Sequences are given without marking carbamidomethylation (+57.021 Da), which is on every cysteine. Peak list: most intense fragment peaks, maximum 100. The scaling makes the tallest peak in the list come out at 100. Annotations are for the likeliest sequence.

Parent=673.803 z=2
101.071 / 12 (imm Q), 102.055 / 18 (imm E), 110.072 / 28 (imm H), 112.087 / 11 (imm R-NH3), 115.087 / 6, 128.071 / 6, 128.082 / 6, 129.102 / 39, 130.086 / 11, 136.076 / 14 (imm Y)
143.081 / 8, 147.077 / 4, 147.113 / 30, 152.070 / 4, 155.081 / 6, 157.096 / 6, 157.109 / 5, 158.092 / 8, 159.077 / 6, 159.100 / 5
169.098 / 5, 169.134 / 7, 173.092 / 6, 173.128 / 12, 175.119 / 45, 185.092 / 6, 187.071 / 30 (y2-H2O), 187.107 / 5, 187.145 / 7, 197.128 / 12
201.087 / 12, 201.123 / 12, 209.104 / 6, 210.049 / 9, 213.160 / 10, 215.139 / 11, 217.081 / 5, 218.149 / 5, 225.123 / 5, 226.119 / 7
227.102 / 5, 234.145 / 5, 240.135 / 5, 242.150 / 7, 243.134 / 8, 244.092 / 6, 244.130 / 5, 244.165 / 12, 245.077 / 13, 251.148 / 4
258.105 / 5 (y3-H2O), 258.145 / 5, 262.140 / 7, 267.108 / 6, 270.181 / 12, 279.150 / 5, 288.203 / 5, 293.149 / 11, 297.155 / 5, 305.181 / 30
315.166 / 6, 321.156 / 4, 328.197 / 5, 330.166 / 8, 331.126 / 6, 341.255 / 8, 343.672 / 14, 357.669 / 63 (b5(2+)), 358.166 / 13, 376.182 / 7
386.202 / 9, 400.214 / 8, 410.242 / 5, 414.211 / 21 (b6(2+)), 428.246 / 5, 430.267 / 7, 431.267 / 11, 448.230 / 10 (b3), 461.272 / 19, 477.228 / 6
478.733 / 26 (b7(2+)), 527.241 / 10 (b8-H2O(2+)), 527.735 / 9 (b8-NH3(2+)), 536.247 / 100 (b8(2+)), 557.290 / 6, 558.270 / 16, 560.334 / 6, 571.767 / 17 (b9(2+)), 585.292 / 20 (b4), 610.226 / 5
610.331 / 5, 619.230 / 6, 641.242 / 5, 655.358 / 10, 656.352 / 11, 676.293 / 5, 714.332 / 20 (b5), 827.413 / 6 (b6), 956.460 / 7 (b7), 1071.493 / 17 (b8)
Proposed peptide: RYQHELEDAEG [0.99]
Modified residues: none
Molecular formula: C56H83N17O22
Monoisotopic mass: 1345.5899 Da
Share of listed intensity explained: 39%
Backbone bonds with an ion: 7 of 10
From protein: Paramyosin (unc-15, P10567)
Residues: 826-836
Specificity: one end was not made by the enzyme
Order taken from the database: R1-Q3, E10-G11

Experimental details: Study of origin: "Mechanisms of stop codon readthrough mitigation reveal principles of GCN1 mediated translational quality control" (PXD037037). The study covers Caenorhabditis elegans and Homo sapiens. Digested with trypsin. Fragmentation was carried out by HCD, with Q Exactive HF as the instrument.